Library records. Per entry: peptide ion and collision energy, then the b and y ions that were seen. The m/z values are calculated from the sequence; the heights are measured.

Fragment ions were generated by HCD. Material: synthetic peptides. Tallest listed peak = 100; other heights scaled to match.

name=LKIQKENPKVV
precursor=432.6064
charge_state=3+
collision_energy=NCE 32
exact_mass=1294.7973
Peak	mass/charge	int	annotation
1	118.086	79	y1
2	217.155	63	y2
3	221.655	9	y4++
4	242.186	83	b2
5	345.250	19	y3
6	355.270	32	b3
7	407.245	13	y7++
8	442.302	63	y4
9	471.274	17	y8++
10	527.816	52	y9++
11	540.332	28	b9++
12	556.345	22	y5
13	589.866	17	b10++
14	591.864	41	y10++
15	685.388	19	y6
16	813.483	100	y7
17	854.509	14	b7
18	941.541	29	y8

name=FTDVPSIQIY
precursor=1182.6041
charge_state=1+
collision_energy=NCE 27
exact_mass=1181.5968
Peak	mass/charge	int	annotation
1	182.081	5	y1
2	249.123	3	b2
3	295.165	2	y2
4	364.150	26	b3
5	423.224	10	y3
6	463.219	24	b4
7	536.308	3	y4
8	560.271	5	b5
9	647.304	5	b6
10	720.393	100	y6
11	760.388	14	b7
12	819.461	5	y7
13	888.446	15	b8
14	1001.530	13	b9

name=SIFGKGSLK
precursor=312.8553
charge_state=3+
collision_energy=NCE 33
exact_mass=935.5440
Peak	mass/charge	int	annotation
1	147.113	76	y1
2	201.123	13	b2
3	260.197	21	y2
4	295.187	8	y6++
5	347.229	20	y3
6	368.721	11	y7++
7	404.250	75	y4
8	425.263	12	y8++
9	532.345	22	y5
10	589.367	100	y6
11	736.435	8	y7

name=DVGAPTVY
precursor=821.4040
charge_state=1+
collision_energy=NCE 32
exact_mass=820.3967
Peak	mass/charge	int	annotation
1	182.081	11	y1
2	215.103	20	b2
3	272.124	67	b3
4	281.150	40	y2
5	343.161	32	b4
6	382.197	7	y3
7	440.214	3	b5
8	479.250	100	y4
9	541.262	8	b6
10	550.287	3	y5
11	640.330	3	b7

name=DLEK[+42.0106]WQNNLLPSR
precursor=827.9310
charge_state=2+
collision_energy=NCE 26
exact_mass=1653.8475
Peak	mass/charge	int	annotation
1	175.119	3	y1
2	229.118	4	b2
3	262.151	2	y2
4	358.161	4	b3
5	359.204	100	y3
6	472.288	18	y4
7	528.266	11	b4
8	585.372	4	y5
9	649.354	3	y10++
10	699.415	4	y6
11	714.346	6	b5
12	813.458	11	y7
13	842.404	3	b6
14	941.516	18	y8
15	956.447	1	b7
16	1070.490	3	b8
17	1127.596	23	y9
18	1183.574	10	b9
19	1296.658	5	b10
20	1297.701	5	y10
21	1426.744	1	y11

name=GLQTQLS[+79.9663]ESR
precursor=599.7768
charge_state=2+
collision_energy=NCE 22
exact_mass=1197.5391
Peak	mass/charge	int	annotation
1	171.113	25	b2
2	175.119	9	y1
3	262.151	13	y2
4	299.171	39	b3
5	391.194	9	y3
6	400.219	20	b4
7	450.695	3	y7++
8	514.724	76	y8++
9	528.278	19	b5
10	558.192	48	y4
11	571.266	9	y9++
12	641.362	15	b6
13	671.276	41	y5
14	799.335	8	y6
15	900.382	100	y7
16	1028.441	7	y8

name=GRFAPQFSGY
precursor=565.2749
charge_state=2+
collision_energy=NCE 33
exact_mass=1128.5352
Peak	mass/charge	int	annotation
1	182.081	100	y1
2	214.130	11	b2
3	239.103	52	y2
4	265.148	17	b5++
5	326.135	9	y3
6	329.177	11	b6++
7	361.198	10	b3
8	402.711	3	b7++
9	432.235	58	b4
10	473.203	2	y4
11	529.288	5	b5